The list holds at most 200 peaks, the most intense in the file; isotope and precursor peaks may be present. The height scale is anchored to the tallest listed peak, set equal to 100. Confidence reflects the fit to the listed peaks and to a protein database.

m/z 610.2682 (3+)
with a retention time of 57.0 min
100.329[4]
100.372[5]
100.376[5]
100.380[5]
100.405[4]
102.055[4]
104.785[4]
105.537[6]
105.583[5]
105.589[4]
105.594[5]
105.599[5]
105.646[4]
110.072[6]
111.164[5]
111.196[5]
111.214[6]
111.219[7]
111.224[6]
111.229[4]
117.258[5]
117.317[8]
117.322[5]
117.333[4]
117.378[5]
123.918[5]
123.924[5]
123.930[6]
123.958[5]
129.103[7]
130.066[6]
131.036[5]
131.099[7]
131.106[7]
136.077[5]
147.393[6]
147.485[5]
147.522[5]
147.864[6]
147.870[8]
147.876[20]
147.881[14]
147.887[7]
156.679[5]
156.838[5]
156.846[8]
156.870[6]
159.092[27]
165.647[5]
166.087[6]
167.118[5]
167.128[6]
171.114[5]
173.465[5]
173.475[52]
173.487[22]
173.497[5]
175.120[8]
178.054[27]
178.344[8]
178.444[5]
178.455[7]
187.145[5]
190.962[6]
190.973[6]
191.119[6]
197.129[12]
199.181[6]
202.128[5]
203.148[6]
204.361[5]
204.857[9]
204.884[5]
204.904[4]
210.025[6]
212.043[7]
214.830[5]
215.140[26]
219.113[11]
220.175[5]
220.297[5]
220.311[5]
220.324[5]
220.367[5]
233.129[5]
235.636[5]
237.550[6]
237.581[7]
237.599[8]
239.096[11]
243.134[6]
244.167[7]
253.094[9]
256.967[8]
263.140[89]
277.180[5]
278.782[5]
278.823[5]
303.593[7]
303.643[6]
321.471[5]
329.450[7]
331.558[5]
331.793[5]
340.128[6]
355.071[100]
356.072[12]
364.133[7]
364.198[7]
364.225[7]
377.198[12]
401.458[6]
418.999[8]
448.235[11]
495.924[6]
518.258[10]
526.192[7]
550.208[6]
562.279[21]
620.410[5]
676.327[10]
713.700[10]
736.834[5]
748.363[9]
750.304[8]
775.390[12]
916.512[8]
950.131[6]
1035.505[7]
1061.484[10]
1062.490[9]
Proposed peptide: EIDASHDPTDWNAAMR - 90%
Error: -1.0 ppm | Intensity explained: 13% | Backbone bonds with an ion: 7 of 15 | Protein match: Pyruvate ferredoxin oxidoreductase, beta subunit (porB, Q72BR4) | Species: Nitratidesulfovibrio vulgaris | Precursor neutral mass: 1827.783 Da
Explained peaks:
- immonium W, 159.09
- a(2), 215.14
- y(5), 562.28
- y(3), 377.20
- y(4), 448.24
- y(9), 1061.48
- y(9) 13C, 1062.49
- y(6), 748.36
- b(7)-H2O, 750.30
- y(1), 175.12
- b(2), 243.13
- immonium H, 110.07
- a(1), 102.06

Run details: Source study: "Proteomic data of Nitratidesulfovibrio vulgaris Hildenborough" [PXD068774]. Sample origin: Nitratidesulfovibrio vulgaris str. Hildenborough. The study examines how the sulfonamide antibiotic sulfamethoxazole (SMX) affects the physiology and proteome of the sulfate-reducing bacterium Nitratidesulfovibrio vulgaris Hildenborough, which transforms SMX anaerobically. Triplicate cultures grown on hydrogen plus acetate with sulfate, with or without 100 µM SMX, and SMX cultures grown with lactate and sulfate were harvested in stationary phase for label-free shotgun proteomics. Conditions of this sample: strain: Hildenborough DSM 644; material: whole cell pellet; treatment: no sulfamethoxazole; dose: 0 µM; medium: hydrogen, acetate, sulfate; time: day 31, late stationary phase; extract: tryptic digest of crude extract. Peptides were produced with trypsin as the protease. MS/MS on Orbitrap Fusion, fragmentation by HCD.